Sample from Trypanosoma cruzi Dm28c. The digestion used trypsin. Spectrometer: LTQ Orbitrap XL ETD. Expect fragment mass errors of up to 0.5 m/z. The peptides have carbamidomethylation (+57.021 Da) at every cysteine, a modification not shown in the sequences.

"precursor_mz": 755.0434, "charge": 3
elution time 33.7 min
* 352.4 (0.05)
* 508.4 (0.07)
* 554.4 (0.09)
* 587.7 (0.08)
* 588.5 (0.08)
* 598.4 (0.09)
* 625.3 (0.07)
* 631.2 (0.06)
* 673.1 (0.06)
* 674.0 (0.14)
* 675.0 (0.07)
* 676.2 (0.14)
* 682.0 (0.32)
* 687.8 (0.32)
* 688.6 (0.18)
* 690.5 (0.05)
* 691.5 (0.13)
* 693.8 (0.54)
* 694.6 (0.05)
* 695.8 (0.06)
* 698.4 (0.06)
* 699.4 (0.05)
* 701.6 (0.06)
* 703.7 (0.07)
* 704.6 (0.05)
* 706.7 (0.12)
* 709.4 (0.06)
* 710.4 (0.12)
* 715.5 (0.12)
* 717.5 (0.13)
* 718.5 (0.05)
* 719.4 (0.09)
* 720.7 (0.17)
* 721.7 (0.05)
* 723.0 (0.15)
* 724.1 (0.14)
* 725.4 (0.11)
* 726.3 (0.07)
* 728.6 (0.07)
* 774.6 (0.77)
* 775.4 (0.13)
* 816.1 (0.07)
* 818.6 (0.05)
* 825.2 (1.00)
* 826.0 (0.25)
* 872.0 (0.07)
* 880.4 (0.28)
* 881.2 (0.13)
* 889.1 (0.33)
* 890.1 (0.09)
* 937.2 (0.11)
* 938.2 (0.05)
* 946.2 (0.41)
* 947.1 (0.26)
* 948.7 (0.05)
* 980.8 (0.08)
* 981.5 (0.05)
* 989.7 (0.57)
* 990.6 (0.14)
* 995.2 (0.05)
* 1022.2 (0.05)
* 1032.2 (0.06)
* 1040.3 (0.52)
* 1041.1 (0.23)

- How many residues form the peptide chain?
  It contains 22 residues.

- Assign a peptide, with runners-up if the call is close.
  ALTSNQTGGSGDVQEDTTVVKR (near certain)

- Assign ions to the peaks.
  598.4,b6-NH3
674.0,y12++
693.8,y20+++
698.4,b7-H2O
717.5,y13++
774.6,y15++
818.6,y7
825.2,y16++
889.1,y17++
937.2,y18-H2O++
946.2,y18++
989.7,y19++
1040.3,y20++